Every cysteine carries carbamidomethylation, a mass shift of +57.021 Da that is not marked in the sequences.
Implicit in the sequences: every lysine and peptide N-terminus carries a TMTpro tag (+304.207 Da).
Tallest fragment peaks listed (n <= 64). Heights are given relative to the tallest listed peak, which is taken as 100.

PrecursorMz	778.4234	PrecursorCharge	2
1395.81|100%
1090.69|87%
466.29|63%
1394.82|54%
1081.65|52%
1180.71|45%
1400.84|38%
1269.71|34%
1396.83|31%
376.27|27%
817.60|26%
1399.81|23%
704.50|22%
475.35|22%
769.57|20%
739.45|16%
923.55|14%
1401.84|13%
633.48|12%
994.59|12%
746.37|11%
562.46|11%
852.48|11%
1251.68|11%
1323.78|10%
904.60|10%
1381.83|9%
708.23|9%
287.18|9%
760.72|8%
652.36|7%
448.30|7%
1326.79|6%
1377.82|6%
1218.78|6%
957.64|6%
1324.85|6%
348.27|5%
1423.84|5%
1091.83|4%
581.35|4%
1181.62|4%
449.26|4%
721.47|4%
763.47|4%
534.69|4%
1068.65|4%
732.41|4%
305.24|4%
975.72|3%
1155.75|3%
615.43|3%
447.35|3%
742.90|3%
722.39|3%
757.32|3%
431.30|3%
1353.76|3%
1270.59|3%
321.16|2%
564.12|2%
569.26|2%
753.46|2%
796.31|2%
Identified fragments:
y3 +QYR: 466.29
y4 +D: 581.35
y5 +A: 652.36
y6 +S: 739.45
y7 +I: 852.48
y8 +A: 923.55
y9 +A: 994.59
y10 +S: 1081.65
y11 +V: 1180.71
b1 +A: 376.27
b2 +V: 475.35
b3 +S: 562.46
b4 +A: 633.48
b5 +A: 704.50
b6 +I: 817.60
b7 +S: 904.60
b8 +A: 975.72
b9 +D: 1090.69
b10 +Q: 1218.78
b11 +Y: 1381.83
y2-NH3: 321.16
y3-H2O: 448.30
y6-H2O: 721.47
b4-H2O: 615.43
b8-H2O: 957.64
a1: 348.27
a2: 447.35
a11: 1353.76
parent-H2O^2: 769.57
b9 isotope: 1091.83
y11 isotope: 1181.62
Candidate: AVSAAISADQYR
ID confidence: 0.99
Modified residues: only the fixed ones
Theoretical neutral mass: 1554.8327 Da
Error: -0.3 ppm
Explained intensity: 55%
Cleavages seen: 11 of 11
From protein: PucR family transcriptional regulator (DEJ46_10865, A0A5P2ATF3)
Protein positions: 121-132
Order not fixed by the main ion series: none

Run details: Origin (species): Streptomyces venezuelae. Conditions of this sample: strain: NRRL B-65442; material: mycelium from agar colonies; time: 5 days; mixed channels: wild type and mtrA deletion, each on MYM agar and R2YE agar; genome: NZ_CP018074.1. Protease for the digest: trypsin. Note that the data were acquired on Orbitrap Eclipse with CID fragmentation. Fragment masses are of low resolution, good to about 0.5 m/z.